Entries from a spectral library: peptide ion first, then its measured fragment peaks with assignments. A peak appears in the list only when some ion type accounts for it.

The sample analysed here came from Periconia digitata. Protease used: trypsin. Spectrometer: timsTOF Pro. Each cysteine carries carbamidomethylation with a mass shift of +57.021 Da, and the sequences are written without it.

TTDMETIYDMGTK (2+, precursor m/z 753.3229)
300.1130 32 b3-18
318.1250 135 b3
376.1170 17 internal DME
421.1690 45 a4
436.2140 15 y4
449.1630 64 b4
551.2420 114 y5
560.1990 82 b5-18
578.2070 155 b5
585.7670 16 y10-18(2+)
661.2550 116 b6-18
679.2510 82 b6
714.3060 510 y6
774.3240 92 b7-18
792.3380 66 b7
827.3920 314 y7
910.4340 23 y8-18
928.4380 732 y8
937.3900 23 b8-18
1039.4720 68 y9-18
1057.4810 350 y9
1070.4330 35 b9
1188.5179 161 y10
1285.5150 15 y11-18
1303.5450 347 y11
1386.5940 50 y12-18
1404.6060 96 y12
1505.6390 999 p
Est. probability: 99%

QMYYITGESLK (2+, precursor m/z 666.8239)
347.2300 69 y3
405.1570 31 b3-18
406.1400 103 b3-17
423.1670 125 b3
476.2680 57 y4
533.2900 220 y5
558.2340 31 a4
568.2160 66 b4-18
569.2020 169 b4-17
586.2310 67 b4
634.3350 999 y6
681.3040 36 b5-18
682.2950 129 b5-17
699.3160 36 b5
747.4210 987 y7
910.4810 849 y8
968.4120 30 b8-18
1055.5260 31 y9-18
1073.5460 739 y9
1204.5880 105 y10
1332.6379 254 p
Est. probability: 99%